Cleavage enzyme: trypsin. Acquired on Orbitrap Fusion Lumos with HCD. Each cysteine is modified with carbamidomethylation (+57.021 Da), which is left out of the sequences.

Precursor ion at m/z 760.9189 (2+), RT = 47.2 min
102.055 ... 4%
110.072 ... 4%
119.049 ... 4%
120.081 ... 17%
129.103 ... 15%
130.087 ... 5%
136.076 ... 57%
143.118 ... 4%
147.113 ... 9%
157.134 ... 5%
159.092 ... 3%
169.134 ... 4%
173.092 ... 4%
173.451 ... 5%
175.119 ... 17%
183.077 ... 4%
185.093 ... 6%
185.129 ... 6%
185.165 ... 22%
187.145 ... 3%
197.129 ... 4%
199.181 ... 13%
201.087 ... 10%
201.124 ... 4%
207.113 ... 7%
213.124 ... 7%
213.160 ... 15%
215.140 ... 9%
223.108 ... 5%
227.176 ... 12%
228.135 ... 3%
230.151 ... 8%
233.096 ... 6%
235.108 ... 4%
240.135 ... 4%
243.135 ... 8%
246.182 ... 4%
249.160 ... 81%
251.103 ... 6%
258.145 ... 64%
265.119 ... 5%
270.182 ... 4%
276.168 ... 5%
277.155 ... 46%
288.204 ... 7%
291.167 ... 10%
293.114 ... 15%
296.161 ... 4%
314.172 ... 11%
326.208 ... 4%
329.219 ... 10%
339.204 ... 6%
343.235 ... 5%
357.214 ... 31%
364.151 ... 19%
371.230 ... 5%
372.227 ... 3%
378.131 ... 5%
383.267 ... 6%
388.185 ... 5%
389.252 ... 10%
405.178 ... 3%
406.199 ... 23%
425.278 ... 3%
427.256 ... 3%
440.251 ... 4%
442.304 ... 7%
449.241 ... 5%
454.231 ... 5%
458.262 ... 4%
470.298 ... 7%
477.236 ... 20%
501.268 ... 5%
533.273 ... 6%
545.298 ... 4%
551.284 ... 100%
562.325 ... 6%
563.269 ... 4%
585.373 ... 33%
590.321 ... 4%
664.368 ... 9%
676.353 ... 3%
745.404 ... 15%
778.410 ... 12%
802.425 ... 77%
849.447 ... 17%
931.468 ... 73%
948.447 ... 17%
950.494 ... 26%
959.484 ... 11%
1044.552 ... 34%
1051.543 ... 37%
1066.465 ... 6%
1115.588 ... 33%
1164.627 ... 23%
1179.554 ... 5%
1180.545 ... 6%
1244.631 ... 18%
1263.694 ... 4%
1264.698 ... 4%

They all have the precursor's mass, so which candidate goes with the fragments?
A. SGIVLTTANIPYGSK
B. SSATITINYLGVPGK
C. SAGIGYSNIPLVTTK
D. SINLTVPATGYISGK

The peptide is SGIVLTTANIPYGSK (A). Matches among the b and y ions: 14 for A, 1 for B, 1 for C and 3 for D.

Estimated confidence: almost certain
Explained peaks: y1-H2O = 129.103; y1-NH3 = 130.087; Y immonium = 136.076; y1 = 147.113; a3 = 230.151; b3-H2O = 240.135; b3 = 258.145; int(GIV) = 270.182; y3 = 291.167; a4 = 329.219; b4-H2O = 339.204; b4 = 357.214; int(GIVL) = 383.267; int(TTAN) = 388.185; int(PYGS) = 405.178; a5 = 442.304; y4 = 454.231; b5 = 470.298; y5-H2O = 533.273; y5 = 551.284; y6 = 664.368; y7 = 778.410; y8 = 849.447; y9 = 950.494; y10 = 1051.543; y11 = 1164.627; y12 = 1263.694; y12 iso1 = 1264.698
Probably mixed in: LYEALEGCPVTIR [z=2] - y1 = 175.119; b2 = 277.155; y2 = 288.204; y3 = 389.252; b3 = 406.199; b4 = 477.236; y5 = 585.373; b5 = 590.321; y6 = 745.404; y7 = 802.425; y8 = 931.468; y9 = 1044.552; y10 = 1115.588; y11 = 1244.631